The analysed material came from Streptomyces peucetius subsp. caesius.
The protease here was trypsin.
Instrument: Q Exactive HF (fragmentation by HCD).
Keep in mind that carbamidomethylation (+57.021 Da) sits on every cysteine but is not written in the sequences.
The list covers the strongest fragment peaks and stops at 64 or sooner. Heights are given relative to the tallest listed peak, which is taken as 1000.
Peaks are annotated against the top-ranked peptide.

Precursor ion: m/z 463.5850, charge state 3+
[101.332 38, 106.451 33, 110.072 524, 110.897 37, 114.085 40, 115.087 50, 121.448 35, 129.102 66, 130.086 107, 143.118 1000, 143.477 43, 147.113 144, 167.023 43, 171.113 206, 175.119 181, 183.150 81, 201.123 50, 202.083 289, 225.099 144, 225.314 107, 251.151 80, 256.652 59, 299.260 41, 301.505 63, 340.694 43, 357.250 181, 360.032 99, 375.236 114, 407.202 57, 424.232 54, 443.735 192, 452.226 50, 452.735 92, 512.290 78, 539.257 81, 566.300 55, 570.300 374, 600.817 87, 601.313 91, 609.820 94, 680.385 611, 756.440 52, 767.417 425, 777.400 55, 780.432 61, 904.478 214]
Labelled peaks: 175.12 [y(1) +R]; 375.24 [y(3) +TV]; 512.29 [y(4) +H]; 256.65 [y(4) 2+]; 680.39 [y(6) +PA]; 340.69 [y(6) 2+]; 767.42 [y(7) +S]; 904.48 [y(8) +H]; 452.74 [y(8) 2+]; 566.30 [y(10) 2+ +NI]; 609.82 [y(11) 2+ +S]; 171.11 [b(2) +AV]; 443.74 [y(8)-H2O 2+]; 600.82 [y(11)-H2O 2+]; 601.31 [y(11)-NH3 2+]; 143.12 [a(2)]; 201.12 [internal-TV]; 202.08 [internal-SN]; 225.10 [internal-HS]; 251.15 [internal-IH]; 407.20 [internal-PAHT]; 452.23 [internal-SNIH]; 110.07 [imm. H]
Suggested sequence: AVSNIHSPAHTVR, probability 0.99
Modifications: none | Calculated monoisotopic mass: 1387.7320 Da | Error: +0.8 ppm | Matched intensity: 72% | Backbone bonds with an ion: 8 of 12 | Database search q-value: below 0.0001 | Taxon: Streptomyces peucetius | Measured neutral mass: 1387.733 Da | Residues whose order the peaks leave open: A1-V2, N4-I5, P8-A9, T11-V12